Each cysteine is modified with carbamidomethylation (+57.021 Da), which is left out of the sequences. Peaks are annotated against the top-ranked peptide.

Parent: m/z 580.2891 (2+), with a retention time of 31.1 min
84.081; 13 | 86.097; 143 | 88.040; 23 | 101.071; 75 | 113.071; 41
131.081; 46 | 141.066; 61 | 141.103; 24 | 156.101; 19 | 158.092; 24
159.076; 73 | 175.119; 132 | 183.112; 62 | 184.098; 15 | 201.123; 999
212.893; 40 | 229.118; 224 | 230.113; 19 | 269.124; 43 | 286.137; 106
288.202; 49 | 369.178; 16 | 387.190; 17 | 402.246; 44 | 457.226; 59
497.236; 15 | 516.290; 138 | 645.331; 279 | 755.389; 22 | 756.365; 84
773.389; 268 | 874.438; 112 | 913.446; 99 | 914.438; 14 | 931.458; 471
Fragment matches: y1 +R = 175.119 | y2 +I = 288.202 | y3 +N = 402.246 | y4 +N = 516.290 | y5 +E = 645.331 | y6 +Q = 773.389 | y7 +T = 874.438 | y8 +G = 931.458 | b2 +DL = 229.118 | b3 +G = 286.137 | b4 +T = 387.190 | y1-NH3 = 158.092 | y6-NH3 = 756.365 | y8-H2O = 913.446 | y8-NH3 = 914.438 | y8-H2O++ = 457.226 | b4-H2O = 369.178 | b5-H2O = 497.236 | a1 = 88.040 | a2 = 201.123 | internal GT-CO = 131.081 | internal GT-H2O = 141.066 | internal GT = 159.076 | internal TQ = 230.113 | immonium L/I = 86.097 | immonium Q = 101.071
Top hit: DLGTQENNIR 99%
Modified residues: none; Monoisotopic mass: 1158.5629 Da; Intensity explained: 93%; Bond coverage: 8 of 9; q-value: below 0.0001; Protein match: DNA-directed RNA polymerase subunit beta' (rpoC, A0AAJ5VCT3); Protein positions: 147-156; Residues the ladder does not order: D1-L2

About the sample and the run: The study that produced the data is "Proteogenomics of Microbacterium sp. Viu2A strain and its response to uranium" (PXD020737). The analysed material came from Microbacterium sp. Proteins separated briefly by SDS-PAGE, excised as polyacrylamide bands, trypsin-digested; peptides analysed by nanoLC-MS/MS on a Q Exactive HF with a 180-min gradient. Sample conditions: strain: Viu2A. The peptides come from proteins digested with trypsin. Instrument for these spectra: Q Exactive HF.